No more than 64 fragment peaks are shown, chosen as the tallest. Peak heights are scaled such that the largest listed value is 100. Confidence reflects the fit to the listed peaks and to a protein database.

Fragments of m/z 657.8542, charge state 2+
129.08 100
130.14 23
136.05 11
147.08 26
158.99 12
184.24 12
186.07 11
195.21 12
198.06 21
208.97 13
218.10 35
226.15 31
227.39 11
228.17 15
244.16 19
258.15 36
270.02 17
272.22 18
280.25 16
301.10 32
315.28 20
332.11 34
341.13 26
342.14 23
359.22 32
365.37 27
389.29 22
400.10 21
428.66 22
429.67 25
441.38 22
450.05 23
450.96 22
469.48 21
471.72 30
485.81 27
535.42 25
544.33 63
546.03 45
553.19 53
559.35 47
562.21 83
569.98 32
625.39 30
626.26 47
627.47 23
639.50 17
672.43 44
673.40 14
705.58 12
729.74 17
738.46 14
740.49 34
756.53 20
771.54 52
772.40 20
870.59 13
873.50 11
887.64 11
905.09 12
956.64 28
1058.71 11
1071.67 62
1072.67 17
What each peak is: y1-H2O = 129.08, y1 = 147.08, y2 = 218.10, b2-H2O = 226.15, b2 = 244.16, y3 = 332.11, b3-H2O = 341.13, b3 = 359.22, b5 = 544.33, y5 = 559.35, b6-H2O = 625.39, y6 = 672.43, y6 iso1 = 673.40, b7-H2O = 738.46, b7 = 756.53, y7 = 771.54, y7 iso1 = 772.40, b8 = 870.59, y9 = 956.64, y10 = 1071.67, y10 iso1 = 1072.67
Peptide call: DKDGQVININAK [high, 99%]
Mods: none
Formula: C55H95N17O20
Calculated monoisotopic mass: 1313.6939 Da
Precursor error: -0.1 ppm
Intensity explained: 42%
Cleavages seen: 9 of 11
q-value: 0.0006
Species: Fusarium oxysporum
Neutral mass: 1313.694 Da

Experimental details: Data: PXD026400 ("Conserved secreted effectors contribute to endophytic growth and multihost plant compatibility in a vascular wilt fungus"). Material from Fusarium oxysporum f. sp. lycopersici 4287 was analysed. Apoplastic fluid or culture filtrate concentrated on 3 kDa cutoff Amicon columns, separated by SDS-PAGE, gel pieces excised and in-gel trypsin digested; LC-MS/MS on LTQ Orbitrap Elite. Sample details: strain: 4287; extract: secreted proteins, 3 kDa cutoff concentrate, in-gel trypsin digest. Peptides were produced with trypsin as the protease. Spectra were acquired on LTQ Orbitrap Elite. Fragments were measured at unit resolution, so match them within 0.5 m/z.